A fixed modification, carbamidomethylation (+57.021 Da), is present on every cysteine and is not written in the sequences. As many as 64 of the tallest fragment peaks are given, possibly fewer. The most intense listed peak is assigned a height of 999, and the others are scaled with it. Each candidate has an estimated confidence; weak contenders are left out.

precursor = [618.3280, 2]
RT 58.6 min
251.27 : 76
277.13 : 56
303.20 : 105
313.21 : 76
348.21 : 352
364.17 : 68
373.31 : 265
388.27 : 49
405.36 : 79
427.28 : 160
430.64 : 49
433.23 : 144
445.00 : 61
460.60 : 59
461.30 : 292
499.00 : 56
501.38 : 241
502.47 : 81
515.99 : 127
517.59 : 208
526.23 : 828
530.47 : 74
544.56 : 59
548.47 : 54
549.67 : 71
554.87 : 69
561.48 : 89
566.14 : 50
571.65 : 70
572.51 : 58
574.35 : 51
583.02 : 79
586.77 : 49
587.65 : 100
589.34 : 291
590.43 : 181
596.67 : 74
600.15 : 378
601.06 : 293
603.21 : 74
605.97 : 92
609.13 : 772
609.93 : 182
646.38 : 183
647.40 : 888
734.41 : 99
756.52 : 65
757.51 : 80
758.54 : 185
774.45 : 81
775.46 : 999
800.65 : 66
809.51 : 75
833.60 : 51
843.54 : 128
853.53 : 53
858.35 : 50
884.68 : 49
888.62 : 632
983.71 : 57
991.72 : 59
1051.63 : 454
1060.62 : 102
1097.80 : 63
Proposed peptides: {"ALYLQGYNSAK[Label:13C(6)15N(2)]": "99%"}
Chemical formula: C50[13C]6H86N12[15N]2O17
Calculated monoisotopic mass: 1234.6437 Da
Matched intensity: 56%
Cleavages seen: 8 of 10
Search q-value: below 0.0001
Protein: 5'-nucleotidase, lipoprotein e(P4) family protein (NWMN_0249, A0A0H3K5Z1)
Protein positions: 72-82
Neutral mass: 1234.641 Da
Interpreted peaks:
251.27 : 76 ?
277.13 : 56 ?
303.20 : 105 ?
313.21 : 76 y3
348.21 : 352 b3
364.17 : 68 ?
373.31 : 265 ?
388.27 : 49 y7(2+)
405.36 : 79 ?
427.28 : 160 y4
430.64 : 49 ?
433.23 : 144 ?
445.00 : 61 ?
460.60 : 59 ?
461.30 : 292 b4
499.00 : 56 ?
501.38 : 241 ?
502.47 : 81 ?
515.99 : 127 ?
517.59 : 208 ?
526.23 : 828 y9(2+)
530.47 : 74 ?
544.56 : 59 ?
548.47 : 54 ?
549.67 : 71 ?
554.87 : 69 ?
561.48 : 89 ?
566.14 : 50 ?
571.65 : 70 ?
572.51 : 58 ?
574.35 : 51 ?
583.02 : 79 y10(2+)
586.77 : 49 ?
587.65 : 100 ?
589.34 : 291 b5
590.43 : 181 ?
596.67 : 74 ?
600.15 : 378 ?
601.06 : 293 ?
603.21 : 74 ?
605.97 : 92 ?
609.13 : 772 precursor-H2O(2+)
609.93 : 182 ?
646.38 : 183 b6
647.40 : 888 y6
734.41 : 99 ?
756.52 : 65 ?
757.51 : 80 y7-H2O
758.54 : 185 ?
774.45 : 81 ?
775.46 : 999 y7
800.65 : 66 ?
809.51 : 75 b7
833.60 : 51 ?
843.54 : 128 ?
853.53 : 53 ?
858.35 : 50 ?
884.68 : 49 ?
888.62 : 632 y8
983.71 : 57 ?
991.72 : 59 ?
1051.63 : 454 y9
1060.62 : 102 ?
1097.80 : 63 ?

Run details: The sample is from Staphylococcus aureus subsp. aureus str. Newman. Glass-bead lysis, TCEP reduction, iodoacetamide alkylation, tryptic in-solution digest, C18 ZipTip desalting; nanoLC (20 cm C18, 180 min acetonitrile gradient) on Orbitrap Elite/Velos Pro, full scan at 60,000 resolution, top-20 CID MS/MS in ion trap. The proteins underwent trypsin digestion. The peptide ions were fragmented by CID. Fragment m/z values are accurate only to about 0.5.